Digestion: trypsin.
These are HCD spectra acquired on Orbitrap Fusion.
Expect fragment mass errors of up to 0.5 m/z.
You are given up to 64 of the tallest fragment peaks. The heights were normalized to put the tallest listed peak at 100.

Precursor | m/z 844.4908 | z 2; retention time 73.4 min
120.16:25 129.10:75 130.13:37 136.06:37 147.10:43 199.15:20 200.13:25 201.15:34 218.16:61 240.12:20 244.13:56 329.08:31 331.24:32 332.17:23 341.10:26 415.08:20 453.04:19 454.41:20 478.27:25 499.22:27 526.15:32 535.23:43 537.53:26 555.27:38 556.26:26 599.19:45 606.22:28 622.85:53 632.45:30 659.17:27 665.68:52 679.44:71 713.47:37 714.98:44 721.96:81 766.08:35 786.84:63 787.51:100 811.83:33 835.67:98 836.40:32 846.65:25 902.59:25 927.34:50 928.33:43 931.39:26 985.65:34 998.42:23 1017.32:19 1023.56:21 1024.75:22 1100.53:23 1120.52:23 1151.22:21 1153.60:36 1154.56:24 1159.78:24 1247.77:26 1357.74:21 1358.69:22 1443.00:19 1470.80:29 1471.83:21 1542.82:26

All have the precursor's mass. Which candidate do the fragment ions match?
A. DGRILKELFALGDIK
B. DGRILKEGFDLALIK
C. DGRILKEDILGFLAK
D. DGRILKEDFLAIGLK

DGRILKEDILGFLAK, candidate C. The b and y ions that match come to 5 for A, 6 for B, 14 for C and 7 for D.

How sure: confident, 99%
Marked peaks:
- F immonium, 120.16
- y1-18, 129.10
- y1, 147.10
- y2-18, 200.13
- y2, 218.16
- b3, 329.08
- y3, 331.24
- y4, 478.27
- y5, 535.23
- b5, 555.27
- b12^2, 679.44
- y14^2, 786.84
- precursor-18^2, 835.67
- precursor-17^2, 836.40
- b8, 927.34
- b9-17, 1023.56
- b10, 1153.60
- b10 13C, 1154.56
- b12, 1357.74
- b12 13C, 1358.69
- b13, 1470.80
- b13 13C, 1471.83